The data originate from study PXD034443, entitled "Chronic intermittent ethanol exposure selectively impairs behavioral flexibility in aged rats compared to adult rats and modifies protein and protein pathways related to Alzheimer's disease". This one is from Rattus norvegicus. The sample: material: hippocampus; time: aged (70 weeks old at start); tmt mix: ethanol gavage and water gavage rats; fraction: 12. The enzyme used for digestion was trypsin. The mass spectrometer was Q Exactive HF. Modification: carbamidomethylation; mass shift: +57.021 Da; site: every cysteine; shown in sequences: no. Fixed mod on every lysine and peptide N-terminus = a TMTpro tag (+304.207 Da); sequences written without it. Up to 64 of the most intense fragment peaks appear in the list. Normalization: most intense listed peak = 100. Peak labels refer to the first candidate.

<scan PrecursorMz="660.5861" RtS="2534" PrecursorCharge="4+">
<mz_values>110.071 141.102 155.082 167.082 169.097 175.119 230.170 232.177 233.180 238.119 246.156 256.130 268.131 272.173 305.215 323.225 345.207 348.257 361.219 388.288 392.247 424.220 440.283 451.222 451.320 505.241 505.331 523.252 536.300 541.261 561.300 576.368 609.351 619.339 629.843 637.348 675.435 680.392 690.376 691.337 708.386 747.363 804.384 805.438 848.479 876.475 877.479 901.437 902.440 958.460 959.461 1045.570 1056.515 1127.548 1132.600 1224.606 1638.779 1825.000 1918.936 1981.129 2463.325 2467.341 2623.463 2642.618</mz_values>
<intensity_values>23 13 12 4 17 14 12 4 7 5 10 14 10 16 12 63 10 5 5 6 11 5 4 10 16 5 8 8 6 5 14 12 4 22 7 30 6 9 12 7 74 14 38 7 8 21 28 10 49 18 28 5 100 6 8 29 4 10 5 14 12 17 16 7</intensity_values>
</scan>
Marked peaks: y1 175.119, int PAS-H2O 238.119, int PAS 256.130, tag ion 305.215, y3 361.219, b1 392.247, int PAPAS 424.220, y9²⁺ 451.222, b3 536.300, int PASPST 541.261, y5 561.300, a4 609.351, b4-H2O 619.339, b4 637.348, a5 680.392, b5-H2O 690.376, b5 708.386, y7 747.363, y8 804.384, b6 805.438, a7 848.479, b7 876.475, y9 901.437, y10 958.460
Suggested sequence: SSGTAPAPASPSTPAPGPGGEAESVR, probability 0.99
Modified residues: only the fixed ones; Chemical formula: C105[13C]7H180N30[15N]2O41; Bonds covered: 13 of 25; Species: Rattus norvegicus; Residues the ladder does not order: S2-G3, P8-P16, G20-E21, A22-E23, S24-V25